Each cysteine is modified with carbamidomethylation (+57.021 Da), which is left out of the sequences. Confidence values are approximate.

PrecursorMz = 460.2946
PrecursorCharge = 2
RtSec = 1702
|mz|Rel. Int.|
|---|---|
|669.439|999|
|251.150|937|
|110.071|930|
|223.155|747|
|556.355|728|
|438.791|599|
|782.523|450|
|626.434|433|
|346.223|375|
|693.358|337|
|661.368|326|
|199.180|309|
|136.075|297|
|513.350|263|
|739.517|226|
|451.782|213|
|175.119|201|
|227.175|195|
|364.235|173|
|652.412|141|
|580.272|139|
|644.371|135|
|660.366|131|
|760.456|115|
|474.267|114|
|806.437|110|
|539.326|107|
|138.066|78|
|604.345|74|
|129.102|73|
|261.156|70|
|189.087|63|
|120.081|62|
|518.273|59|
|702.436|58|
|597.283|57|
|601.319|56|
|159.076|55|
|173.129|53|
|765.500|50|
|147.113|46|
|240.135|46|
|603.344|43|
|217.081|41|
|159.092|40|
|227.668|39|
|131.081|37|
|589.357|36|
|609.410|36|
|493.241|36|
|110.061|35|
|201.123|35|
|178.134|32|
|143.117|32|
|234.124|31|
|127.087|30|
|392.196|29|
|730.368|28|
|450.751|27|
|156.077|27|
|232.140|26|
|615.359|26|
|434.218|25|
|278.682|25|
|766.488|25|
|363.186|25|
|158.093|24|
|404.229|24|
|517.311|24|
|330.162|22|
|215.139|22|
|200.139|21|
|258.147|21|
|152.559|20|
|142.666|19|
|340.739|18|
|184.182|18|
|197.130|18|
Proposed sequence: HLLPK(+43.01)IR
Estimated confidence: strong, 90%
Calculated mass: 918.5763 Da
Error: -1.8 ppm
Source protein: 6-phosphogluconate dehydrogenase, decarboxylating (PGD, P52209)
Species: Homo sapiens
Precursor neutral mass: 918.575 Da
Assigned peaks: {"imm. H": 110.071, "y1-NH3": 158.093, "y1": 175.119, "internal-LL-CO": 199.180, "a2": 223.155, "internal-LL": 227.175, "b2": 251.150, "y4^2": 278.682, "b3-H2O": 346.223, "b3": 364.235, "precursor-NH3^2": 451.782, "y4-NH3": 539.326, "y4": 556.355, "b5-NH3": 615.359, "y5-NH3": 652.412, "y5": 669.439, "y6-NH3": 765.500, "y6": 782.523}

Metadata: Species: Homo sapiens. Recorded for this sample: material: colon biopsy tissue; clinical group: severe ulcerative colitis; treatment: none (no infliximab history). The digest was prepared with trypsin. The instrument in this experiment was Orbitrap Exploris 480; ions were fragmented by HCD.